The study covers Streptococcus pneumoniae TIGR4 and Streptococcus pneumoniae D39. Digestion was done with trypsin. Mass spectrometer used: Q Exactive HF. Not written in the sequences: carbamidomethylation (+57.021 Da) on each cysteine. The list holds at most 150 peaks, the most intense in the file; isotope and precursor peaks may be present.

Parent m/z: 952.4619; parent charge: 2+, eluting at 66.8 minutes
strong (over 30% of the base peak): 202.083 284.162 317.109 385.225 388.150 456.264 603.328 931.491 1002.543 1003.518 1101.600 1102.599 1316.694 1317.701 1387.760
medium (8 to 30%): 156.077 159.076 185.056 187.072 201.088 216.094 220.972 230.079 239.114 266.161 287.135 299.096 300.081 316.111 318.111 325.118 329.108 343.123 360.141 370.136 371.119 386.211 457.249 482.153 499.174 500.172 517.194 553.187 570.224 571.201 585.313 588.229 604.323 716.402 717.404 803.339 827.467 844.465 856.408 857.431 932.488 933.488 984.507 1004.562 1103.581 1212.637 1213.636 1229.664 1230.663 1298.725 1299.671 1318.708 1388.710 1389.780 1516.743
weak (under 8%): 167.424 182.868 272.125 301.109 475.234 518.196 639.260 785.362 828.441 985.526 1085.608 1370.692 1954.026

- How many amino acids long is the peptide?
  Number of residues: 18.

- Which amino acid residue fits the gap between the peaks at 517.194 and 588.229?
  The interval measures 71.035 and matches alanine (A), residue mass 71.037.

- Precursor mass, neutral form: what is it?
  It is 1902.909 Da, since (m/z − 1.00728) × 2 gives that value.

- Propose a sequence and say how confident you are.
  SNDAEASQVASQIFATHK (99%)

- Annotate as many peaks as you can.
  int AS = 159.076, b2-NH3+ = 185.056, int DA = 187.072, int AE = 201.088, b2+ = 202.083, int ND = 230.079, int TH = 239.114, y2-H2O+ = 266.161, int AEA = 272.125, int ASQ = 287.135, b3-H2O+ = 299.096, b3-NH3+ = 300.081, b3+ = 317.109, b3+ iso1 = 318.111, b4-H2O+ = 370.136, b4-NH3+ = 371.119, y3+ = 385.225, b4+ = 388.150, y4+ = 456.264, b5-H2O+ = 499.174, b5-NH3+ = 500.172, b5+ = 517.194, b5+ iso1 = 518.196, b6-H2O+ = 570.224, b6-NH3+ = 571.201, y5-H2O+ = 585.313, b6+ = 588.229, y5+ = 603.328, y6+ = 716.402, y6+ iso1 = 717.404, y7+ = 844.465, y8+ = 931.491, y8+ iso1 = 932.488, y8+ iso2 = 933.488, y9-H2O+ = 984.507, y9-NH3+ = 985.526, y9+ = 1002.543, y10+ = 1101.600, y10+ iso1 = 1102.599, y11-NH3+ = 1212.637, y11-NH3+ iso1 = 1213.636, y11+ = 1229.664, y11+ iso1 = 1230.663, y12-NH3+ = 1299.671, y12+ = 1316.694, y12+ iso1 = 1317.701, y12+ iso2 = 1318.708, y13-NH3+ = 1370.692, y13+ = 1387.760